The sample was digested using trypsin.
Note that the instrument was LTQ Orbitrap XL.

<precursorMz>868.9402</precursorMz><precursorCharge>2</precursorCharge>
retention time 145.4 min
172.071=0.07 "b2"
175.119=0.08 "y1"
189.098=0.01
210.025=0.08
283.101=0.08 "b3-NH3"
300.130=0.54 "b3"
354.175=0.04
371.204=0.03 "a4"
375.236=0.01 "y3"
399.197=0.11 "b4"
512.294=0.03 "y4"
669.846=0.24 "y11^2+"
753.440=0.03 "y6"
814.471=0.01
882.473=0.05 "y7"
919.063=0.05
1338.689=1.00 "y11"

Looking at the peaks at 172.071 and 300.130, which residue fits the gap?
The separation is 128.059, consistent with glutamine (Q) at residue mass 128.059.

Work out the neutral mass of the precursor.
1735.866 Da, from (m/z − 1.00728) × 2.

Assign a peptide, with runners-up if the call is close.
GNQVPEMVEQLHSIR (very high, 99%)

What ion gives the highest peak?
The annotation at m/z 1338.689 is y11, which stands for the last 11 residues (PEMVEQLHSIR), charge 1+.

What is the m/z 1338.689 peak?
You are looking at y11 at m/z 1338.689, which corresponds to the last 11 residues (PEMVEQLHSIR), charge 1+.

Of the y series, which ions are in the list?
y1, y3, y4, y6, y7 and y11.